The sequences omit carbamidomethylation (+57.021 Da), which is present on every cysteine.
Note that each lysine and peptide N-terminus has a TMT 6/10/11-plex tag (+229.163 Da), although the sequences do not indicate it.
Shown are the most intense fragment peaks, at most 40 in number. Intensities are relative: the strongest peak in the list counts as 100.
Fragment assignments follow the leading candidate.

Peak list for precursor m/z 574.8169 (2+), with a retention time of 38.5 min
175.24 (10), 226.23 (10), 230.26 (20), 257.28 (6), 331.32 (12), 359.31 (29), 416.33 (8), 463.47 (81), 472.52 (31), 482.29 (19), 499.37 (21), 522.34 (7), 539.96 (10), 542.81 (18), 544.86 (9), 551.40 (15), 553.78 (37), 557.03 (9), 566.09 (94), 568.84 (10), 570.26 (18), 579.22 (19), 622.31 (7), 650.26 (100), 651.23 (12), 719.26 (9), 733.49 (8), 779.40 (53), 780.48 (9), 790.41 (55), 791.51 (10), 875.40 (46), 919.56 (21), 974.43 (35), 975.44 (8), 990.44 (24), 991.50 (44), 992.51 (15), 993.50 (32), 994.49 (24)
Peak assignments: 175.24 -> y1 +R; 499.37 -> y4 +PQV; 570.26 -> y5 +A; 733.49 -> y6 +Y; 790.41 -> y7 +G; 359.31 -> b1 +E; 416.33 -> b2 +G; 579.22 -> b3 +Y; 650.26 -> b4 +A; 875.40 -> b6 +PQ; 974.43 -> b7 +V; 257.28 -> y2-NH3; 482.29 -> y4-NH3; 551.40 -> a3; 622.31 -> a4; 566.09 -> precursor-H2O++; 651.23 -> b4 iso1; 791.51 -> y7 iso1; 975.44 -> b7 iso1
Potential peptides:
- EGYAPQVR, 99%
Calculated mass: 1147.6189 Da
Precursor error: +0.3 ppm
Explained intensity: 52%
Bond coverage: 6 of 7
Taxon: Mus musculus
Precursor neutral mass: 1147.619 Da
Residues whose order the peaks leave open: P5-Q6

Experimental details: Taxon: Mus musculus. For digestion, trypsin was used. Fragmentation mode: CID. Fragment masses are of low resolution, good to about 0.5 m/z.